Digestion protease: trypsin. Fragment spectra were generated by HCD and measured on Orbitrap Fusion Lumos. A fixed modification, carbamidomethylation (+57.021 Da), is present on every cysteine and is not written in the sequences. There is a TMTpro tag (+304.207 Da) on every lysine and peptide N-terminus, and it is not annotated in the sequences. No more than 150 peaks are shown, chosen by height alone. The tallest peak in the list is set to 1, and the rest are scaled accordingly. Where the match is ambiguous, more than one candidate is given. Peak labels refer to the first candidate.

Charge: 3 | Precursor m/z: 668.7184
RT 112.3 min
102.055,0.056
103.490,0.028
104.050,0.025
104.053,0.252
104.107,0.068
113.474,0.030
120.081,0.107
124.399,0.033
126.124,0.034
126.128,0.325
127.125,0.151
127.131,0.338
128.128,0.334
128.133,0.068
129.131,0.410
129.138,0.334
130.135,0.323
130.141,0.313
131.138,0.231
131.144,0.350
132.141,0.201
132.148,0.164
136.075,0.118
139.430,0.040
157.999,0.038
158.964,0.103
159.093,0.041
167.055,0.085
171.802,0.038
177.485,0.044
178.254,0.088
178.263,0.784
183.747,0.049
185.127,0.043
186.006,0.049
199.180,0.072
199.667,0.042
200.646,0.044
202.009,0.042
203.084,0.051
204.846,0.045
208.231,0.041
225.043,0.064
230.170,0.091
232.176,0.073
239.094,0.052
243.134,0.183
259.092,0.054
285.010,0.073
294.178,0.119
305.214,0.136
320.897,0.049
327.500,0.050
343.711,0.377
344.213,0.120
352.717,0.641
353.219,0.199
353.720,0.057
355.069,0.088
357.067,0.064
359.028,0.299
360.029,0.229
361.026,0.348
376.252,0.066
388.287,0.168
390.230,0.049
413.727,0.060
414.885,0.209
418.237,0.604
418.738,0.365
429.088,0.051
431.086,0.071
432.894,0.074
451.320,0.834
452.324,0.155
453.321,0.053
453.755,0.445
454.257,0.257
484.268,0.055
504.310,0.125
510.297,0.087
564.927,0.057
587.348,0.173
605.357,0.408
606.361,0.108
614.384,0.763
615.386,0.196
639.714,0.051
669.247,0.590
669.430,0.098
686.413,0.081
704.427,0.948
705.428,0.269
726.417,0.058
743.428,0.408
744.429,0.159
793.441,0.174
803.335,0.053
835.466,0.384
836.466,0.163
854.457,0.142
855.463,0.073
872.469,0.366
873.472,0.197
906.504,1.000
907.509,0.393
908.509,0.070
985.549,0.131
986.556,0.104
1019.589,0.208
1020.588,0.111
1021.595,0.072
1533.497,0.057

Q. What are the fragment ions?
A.
451.32	y1 +K
614.38	y2 +Y
743.43	y3 +E
872.47	y4 +E
985.55	y5 +L
376.25	b1 +A
504.31	b2 +Q
605.36	b3 +T
704.43	b4 +V
835.47	b5 +M
906.50	b6 +A
1019.59	b7 +L
854.46	y4-18
587.35	b3-18
686.41	b4-18
185.13	int(AL)
203.08	int(MA)
243.13	int(LE)
259.09	int(EE)
102.06	E immonium
104.05	M immonium
136.08	Y immonium
305.21	whole tag
126.12	tag reporter
126.13	tag reporter
127.13	tag reporter
127.13	tag reporter
128.13	tag reporter
128.13	tag reporter
129.13	tag reporter
129.14	tag reporter
130.14	tag reporter
130.14	tag reporter
131.14	tag reporter
131.14	tag reporter
132.14	tag reporter
132.15	tag reporter
452.32	y1+i
606.36	b3+i
615.39	y2+i
705.43	b4+i
744.43	y3+i
836.47	b5+i
855.46	y4-18+i
873.47	y4+i
907.51	b6+i
908.51	b6+2i
986.56	y5+i
1020.59	b7+i
1021.60	b7+2i

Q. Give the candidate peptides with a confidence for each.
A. AQTVMALLEEYK 0.99

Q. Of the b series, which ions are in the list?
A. b1, b2, b3, b4, b5, b6 and b7.

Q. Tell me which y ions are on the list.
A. y1, y2, y3, y4 and y5.